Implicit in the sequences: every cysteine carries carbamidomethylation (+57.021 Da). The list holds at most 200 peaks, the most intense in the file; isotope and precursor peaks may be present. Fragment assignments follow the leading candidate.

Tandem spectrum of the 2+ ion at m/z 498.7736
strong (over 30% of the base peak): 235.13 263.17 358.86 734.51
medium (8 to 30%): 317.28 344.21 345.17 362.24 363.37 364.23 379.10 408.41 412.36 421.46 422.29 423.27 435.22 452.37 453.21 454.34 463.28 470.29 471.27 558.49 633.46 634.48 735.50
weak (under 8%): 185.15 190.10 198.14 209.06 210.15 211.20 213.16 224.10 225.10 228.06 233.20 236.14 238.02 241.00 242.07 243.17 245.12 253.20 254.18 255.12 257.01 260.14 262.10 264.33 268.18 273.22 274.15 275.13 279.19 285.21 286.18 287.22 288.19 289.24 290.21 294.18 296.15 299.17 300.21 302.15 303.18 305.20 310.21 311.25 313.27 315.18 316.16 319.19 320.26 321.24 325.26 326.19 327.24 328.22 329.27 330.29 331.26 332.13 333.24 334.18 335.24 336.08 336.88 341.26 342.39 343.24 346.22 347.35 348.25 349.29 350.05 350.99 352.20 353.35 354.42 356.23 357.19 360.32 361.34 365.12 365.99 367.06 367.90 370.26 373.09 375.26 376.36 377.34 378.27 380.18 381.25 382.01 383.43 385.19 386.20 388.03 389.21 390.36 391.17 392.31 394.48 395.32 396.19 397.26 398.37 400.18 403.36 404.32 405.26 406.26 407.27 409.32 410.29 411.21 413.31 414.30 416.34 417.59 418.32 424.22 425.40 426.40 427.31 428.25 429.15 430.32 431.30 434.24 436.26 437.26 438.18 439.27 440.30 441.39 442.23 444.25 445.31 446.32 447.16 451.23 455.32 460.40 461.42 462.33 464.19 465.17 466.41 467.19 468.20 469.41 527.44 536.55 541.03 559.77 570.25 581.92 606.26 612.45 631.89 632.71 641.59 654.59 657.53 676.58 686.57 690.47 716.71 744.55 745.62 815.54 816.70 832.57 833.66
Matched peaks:
| m/z | ion |
|---|---|
| 407.27 | y3 +LFK |
| 633.46 | y5 +PE |
| 317.28 | y5^2 |
| 734.51 | y6 +T |
| 263.17 | b2 +YV |
| 364.23 | b3 +T |
| 358.86 | y6-H2O^2 |
| 235.13 | a2 |
| 365.12 | b3 isotope |
| 634.48 | y5 isotope |
| 735.50 | y6 isotope |
Top candidate: YVTPELFK
Probability: 0.90
Modifications: none | Elemental formula: C49H73N9O13 | Monoisotopic mass: 995.5328 Da | Explained intensity: 26% | Cleavages seen: 3 of 7 | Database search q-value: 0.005 | Source protein: Aconitate hydratase (TCDM_02343, V5B6G9) | Taxon: Trypanosoma cruzi | Measured neutral mass: 995.533 Da | Order not fixed by the main ion series: Y1-V2, P4-E5, L6-K8

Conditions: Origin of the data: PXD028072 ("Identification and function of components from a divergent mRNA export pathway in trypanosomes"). The biological material was derived from Trypanosoma cruzi Dm28c. Sample conditions: strain: Dm28c; genotype: wild type. The peptides result from digestion with trypsin. Mass spectrometer: LTQ Orbitrap XL ETD. Fragment tolerance: 0.5 m/z.